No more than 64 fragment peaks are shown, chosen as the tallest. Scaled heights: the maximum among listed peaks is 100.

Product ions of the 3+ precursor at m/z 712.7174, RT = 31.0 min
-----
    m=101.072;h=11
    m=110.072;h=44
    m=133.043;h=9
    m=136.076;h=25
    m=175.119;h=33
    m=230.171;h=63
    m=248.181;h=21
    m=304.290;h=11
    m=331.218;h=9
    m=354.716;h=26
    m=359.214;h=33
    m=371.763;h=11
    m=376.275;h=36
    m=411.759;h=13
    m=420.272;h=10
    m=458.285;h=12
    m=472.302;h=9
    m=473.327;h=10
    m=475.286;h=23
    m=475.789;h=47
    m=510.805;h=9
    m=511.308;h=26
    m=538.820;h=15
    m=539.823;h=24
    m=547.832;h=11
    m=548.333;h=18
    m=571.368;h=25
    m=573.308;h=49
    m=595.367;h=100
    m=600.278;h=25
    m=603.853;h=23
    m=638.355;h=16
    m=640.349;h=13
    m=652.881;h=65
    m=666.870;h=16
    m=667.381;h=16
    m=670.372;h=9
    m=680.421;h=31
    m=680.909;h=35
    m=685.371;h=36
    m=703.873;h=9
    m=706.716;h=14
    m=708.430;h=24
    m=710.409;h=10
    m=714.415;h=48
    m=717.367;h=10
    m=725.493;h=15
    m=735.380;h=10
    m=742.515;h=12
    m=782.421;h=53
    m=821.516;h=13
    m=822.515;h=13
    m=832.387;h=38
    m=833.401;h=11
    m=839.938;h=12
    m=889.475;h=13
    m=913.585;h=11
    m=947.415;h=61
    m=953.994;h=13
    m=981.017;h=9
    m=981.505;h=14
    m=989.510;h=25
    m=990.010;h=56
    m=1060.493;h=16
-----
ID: [TMT6plex]-EVDSGN[Deamidated]DIYGNPIK[TMT6plex]R (0.99)
Calculated mass: 2135.1264 Da; Mass error: +1.8 ppm; Intensity explained: 46%; Backbone bonds with an ion: 10 of 14; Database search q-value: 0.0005; Residues whose order the peaks leave open: S4-G5, G10-N11, P12-K14
Ion assignments: y1 (175.119); y4 (742.515); y4++ (371.763); y6 (913.585); y7++ (538.820); y8++ (595.367); y9++ (652.881); y12++ (782.421); y13++ (839.938); y14++ (889.475); b1 (359.214); b2 (458.285); b3 (573.308); b5 (717.367); b6 (832.387); b7 (947.415); b8 (1060.493); b14++ (981.505); y4-NH3 (725.493); y5-NH3++ (420.272); a1 (331.218); parent-H2O+++ (706.716); immonium Y (136.076); intact tag (230.171)

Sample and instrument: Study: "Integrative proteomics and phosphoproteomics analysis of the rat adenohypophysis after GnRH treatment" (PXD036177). In terms of species, the sample is from Rattus norvegicus. The protein sample was treated with trypsin for digestion. Run on Q Exactive HF, fragmented with HCD.